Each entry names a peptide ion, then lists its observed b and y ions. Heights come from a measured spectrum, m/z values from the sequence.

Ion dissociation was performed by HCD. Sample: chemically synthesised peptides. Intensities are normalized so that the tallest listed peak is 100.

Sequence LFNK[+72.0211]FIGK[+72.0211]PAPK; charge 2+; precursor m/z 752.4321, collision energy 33
147.113, 17% = y1 | 244.166, 70% = y2
261.160, 34% = b2 | 375.203, 13% = b3
412.255, 100% = y4 | 575.319, 28% = b4
612.372, 16% = y5 | 669.393, 78% = y6
722.387, 6% = b5 | 782.477, 76% = y7
929.545, 98% = y8 | 1129.662, 28% = y9
1243.704, 32% = y10

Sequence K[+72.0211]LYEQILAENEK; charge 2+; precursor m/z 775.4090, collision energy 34
147.113, 29% = y1 | 276.155, 10% = y2
314.207, 71% = b2 | 390.198, 39% = y3
424.232, 2% = b6^2+ | 477.271, 54% = b3
519.241, 43% = y4 | 590.278, 76% = y5
606.313, 10% = b4 | 703.362, 79% = y6
734.372, 13% = b5 | 816.446, 38% = y7
944.505, 27% = y8 | 1073.547, 41% = y9
1236.611, 100% = y10 | 1349.695, 20% = y11

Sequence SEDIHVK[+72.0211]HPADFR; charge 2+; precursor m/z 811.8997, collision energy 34
175.119, 20% = y1 | 217.082, 5% = b2
322.187, 100% = y2 | 332.109, 20% = b3
582.252, 27% = b5 | 589.807, 17% = y9^2+
605.304, 38% = y5 | 646.349, 5% = y10^2+
681.320, 21% = b6 | 742.363, 31% = y6
881.436, 21% = b7 | 942.479, 45% = y7
1018.495, 12% = b8 | 1041.548, 37% = y8
1178.607, 17% = y9 | 1301.612, 14% = b11

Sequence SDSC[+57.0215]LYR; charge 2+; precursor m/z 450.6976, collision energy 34
175.119, 63% = y1 | 203.066, 6% = b2
338.182, 7% = y2 | 451.266, 100% = y3

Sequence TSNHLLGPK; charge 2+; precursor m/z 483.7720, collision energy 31
147.113, 53% = y1 | 189.087, 56% = b2
244.166, 79% = y2 | 301.187, 85% = y3
303.130, 8% = b3 | 332.711, 47% = y6^2+
389.732, 53% = y7^2+ | 414.271, 82% = y4
433.248, 100% = y8^2+ | 440.189, 32% = b4
527.355, 62% = y5 | 553.273, 60% = b5
664.414, 61% = y6 | 666.357, 14% = b6
723.378, 33% = b7 | 778.457, 79% = y7
820.431, 2% = b8 | 865.489, 14% = y8

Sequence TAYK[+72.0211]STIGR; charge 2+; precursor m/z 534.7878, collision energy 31
173.092, 38% = b2 | 175.119, 9% = y1
232.140, 14% = y2 | 312.155, 1% = b5^2+
336.155, 9% = b3 | 345.224, 5% = y3
367.214, 14% = y6^2+ | 419.221, 1% = b7^2+
446.272, 17% = y4 | 447.732, 1% = b8^2+
448.745, 31% = y7^2+ | 484.264, 2% = y8^2+
533.304, 100% = y5 | 536.271, 3% = b4
623.304, 1% = b5 | 733.420, 56% = y6
896.484, 54% = y7 | 967.521, 4% = y8

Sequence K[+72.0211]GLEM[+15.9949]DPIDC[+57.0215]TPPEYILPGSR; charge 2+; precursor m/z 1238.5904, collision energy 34
175.119, 68% = y1 | 258.145, 22% = b2
371.229, 34% = b3 | 416.225, 100% = y4
529.309, 27% = y5 | 762.334, 20% = b6
805.457, 20% = y7 | 1031.552, 14% = y9
1128.605, 65% = y10

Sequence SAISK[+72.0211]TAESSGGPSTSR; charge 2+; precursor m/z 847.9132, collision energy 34
159.076, 9% = b2 | 175.119, 30% = y1
262.151, 9% = y2 | 272.160, 15% = b3
359.193, 7% = b4 | 547.283, 7% = y5
604.305, 12% = y6 | 661.326, 20% = y7
748.358, 24% = y8 | 835.390, 56% = y9
964.433, 41% = y10 | 1035.470, 52% = y11
1136.518, 100% = y12 | 1336.634, 23% = y13
1423.666, 30% = y14

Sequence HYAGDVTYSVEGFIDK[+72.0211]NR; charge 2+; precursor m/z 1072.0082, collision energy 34
175.119, 31% = y1 | 289.162, 5% = y2
301.130, 100% = b2 | 372.167, 7% = b3
429.188, 4% = b4 | 489.278, 76% = y3
544.215, 25% = b5 | 604.305, 9% = y4
643.283, 5% = b6 | 717.389, 6% = y5
744.331, 4% = b7 | 864.457, 5% = y6
921.479, 33% = y7 | 1050.521, 11% = y8
1149.590, 9% = y9 | 1236.622, 24% = y10
1399.685, 18% = y11 | 1500.733, 18% = y12
1599.801, 13% = y13 | 1771.850, 12% = y15
1842.887, 16% = y16

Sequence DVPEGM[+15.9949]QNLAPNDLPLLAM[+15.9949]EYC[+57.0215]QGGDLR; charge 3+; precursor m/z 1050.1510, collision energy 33
175.119, 51% = y1 | 215.103, 8% = b2
288.203, 41% = y2 | 312.155, 100% = b3
517.273, 15% = y5 | 1071.478, 22% = b10

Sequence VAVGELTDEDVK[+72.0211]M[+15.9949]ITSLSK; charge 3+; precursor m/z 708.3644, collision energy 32
147.113, 85% = y1 | 171.113, 100% = b2
234.145, 58% = y2 | 270.181, 30% = b3
327.203, 15% = b4 | 347.229, 13% = y3
398.218, 13% = y7^2+ | 434.261, 73% = y4
498.276, 52% = y8^2+ | 535.309, 54% = y5
547.810, 19% = y9^2+ | 569.329, 15% = b6
605.323, 29% = y10^2+ | 648.393, 22% = y6
664.833, 15% = b12^2+ | 727.358, 13% = y12^2+
738.350, 2% = b13^2+ | 785.404, 7% = b8
795.428, 51% = y7 | 914.447, 15% = b9
945.474, 1% = b17^2+ | 995.544, 41% = y8
1012.509, 15% = y18^2+ | 1029.474, 34% = b10
1094.613, 18% = y9 | 1328.658, 14% = b12
1338.682, 19% = y11 | 1453.709, 15% = y12
1554.757, 2% = y13